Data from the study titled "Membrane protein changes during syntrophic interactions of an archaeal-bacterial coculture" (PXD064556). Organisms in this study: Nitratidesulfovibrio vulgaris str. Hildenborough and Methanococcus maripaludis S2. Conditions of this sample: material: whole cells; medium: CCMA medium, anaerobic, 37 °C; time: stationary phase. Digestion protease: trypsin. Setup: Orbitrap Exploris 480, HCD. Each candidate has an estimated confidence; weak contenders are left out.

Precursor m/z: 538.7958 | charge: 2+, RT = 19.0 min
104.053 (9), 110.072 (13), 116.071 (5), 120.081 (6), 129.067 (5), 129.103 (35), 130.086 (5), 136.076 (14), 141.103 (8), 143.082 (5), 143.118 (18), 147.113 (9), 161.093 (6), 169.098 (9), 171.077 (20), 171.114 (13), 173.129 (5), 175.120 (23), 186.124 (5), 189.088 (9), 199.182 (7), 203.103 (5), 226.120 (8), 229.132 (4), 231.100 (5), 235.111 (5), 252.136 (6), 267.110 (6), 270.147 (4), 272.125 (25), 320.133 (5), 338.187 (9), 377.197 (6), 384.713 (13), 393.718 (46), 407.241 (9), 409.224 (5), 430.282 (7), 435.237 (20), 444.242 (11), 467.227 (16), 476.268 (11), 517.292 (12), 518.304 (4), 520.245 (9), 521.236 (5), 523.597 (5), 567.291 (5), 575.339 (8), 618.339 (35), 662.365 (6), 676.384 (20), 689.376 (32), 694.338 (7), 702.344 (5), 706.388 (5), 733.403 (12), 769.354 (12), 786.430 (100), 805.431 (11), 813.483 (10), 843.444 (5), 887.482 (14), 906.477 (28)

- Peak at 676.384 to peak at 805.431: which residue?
  The residue matching the gap of 129.047 is glutamate (E), residue mass 129.043.

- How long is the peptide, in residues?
  Its length is 10 residues.

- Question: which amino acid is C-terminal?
  Arginine, written R.

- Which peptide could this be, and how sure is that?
  AVTETVVAMR
Confidence in the match: 0.99

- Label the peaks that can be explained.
    104.053 M immonium
  143.118 a2
  171.114 b2
  175.120 y1
  377.197 y3
  476.268 y4
  575.339 y5
  676.384 y6
  805.431 y7
  906.477 y8

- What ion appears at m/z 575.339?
  That peak, m/z 575.339, is y5: the last 5 residues (VVAMR), charge 1+.

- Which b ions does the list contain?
  b2.

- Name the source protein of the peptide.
  Methyl-accepting chemotaxis protein (DVU_0591, Q72EI7, Nitratidesulfovibrio vulgaris), residues 441 to 450.

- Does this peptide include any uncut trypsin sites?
  Missed cleavages: none.